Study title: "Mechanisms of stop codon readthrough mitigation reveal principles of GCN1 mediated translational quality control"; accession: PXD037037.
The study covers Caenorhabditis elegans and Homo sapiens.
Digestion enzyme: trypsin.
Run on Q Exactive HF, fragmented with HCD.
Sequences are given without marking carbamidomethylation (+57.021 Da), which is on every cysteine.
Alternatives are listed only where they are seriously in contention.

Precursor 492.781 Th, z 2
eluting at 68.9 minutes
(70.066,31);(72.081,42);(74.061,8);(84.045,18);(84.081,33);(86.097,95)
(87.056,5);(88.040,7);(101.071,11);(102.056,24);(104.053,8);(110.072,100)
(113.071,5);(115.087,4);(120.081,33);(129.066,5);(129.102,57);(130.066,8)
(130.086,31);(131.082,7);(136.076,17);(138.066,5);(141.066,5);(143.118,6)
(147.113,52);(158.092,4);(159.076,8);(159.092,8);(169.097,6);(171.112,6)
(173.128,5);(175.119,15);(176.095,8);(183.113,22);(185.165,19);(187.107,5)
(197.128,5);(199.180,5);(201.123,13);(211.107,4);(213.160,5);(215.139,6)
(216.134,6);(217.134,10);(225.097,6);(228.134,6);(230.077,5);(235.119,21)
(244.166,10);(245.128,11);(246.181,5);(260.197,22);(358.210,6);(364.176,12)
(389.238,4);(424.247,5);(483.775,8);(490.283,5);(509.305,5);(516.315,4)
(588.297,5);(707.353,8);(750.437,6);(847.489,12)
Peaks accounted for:
mz,ion
147.113,y1 +K
260.197,y2 +L
389.238,y3 +E
490.283,y4 +T
750.437,y6 +FL
847.489,y7 +P
424.247,y7²⁺
235.119,b2 +HP
129.102,y1-H2O
130.086,y1-NH3
364.176,b3-H2O
707.353,b6-H2O
483.775,precursor-H2O²⁺
197.128,int LT-H2O
215.139,int LT
217.134,int PF-CO
245.128,int PF
358.210,int PFL
588.297,int PFLTE
70.066,imm. P
74.061,imm. T
84.045,imm. E-H2O
84.081,imm. K-NH3
86.097,imm. L/I
102.056,imm. E
110.072,imm. H
120.081,imm. F
Best match: HPFLTELK
How sure: 99%
PTMs: none
Formula: C47H73N11O12
Calculated mass: 983.5440 Da
Backbone bonds with an ion: 6 of 7
From protein: Serine/threonine-protein kinase akt-1 (akt-1, Q17941)
Species: Caenorhabditis elegans
Precursor neutral mass: 983.547 Da
Residues whose order the peaks leave open: F3-L4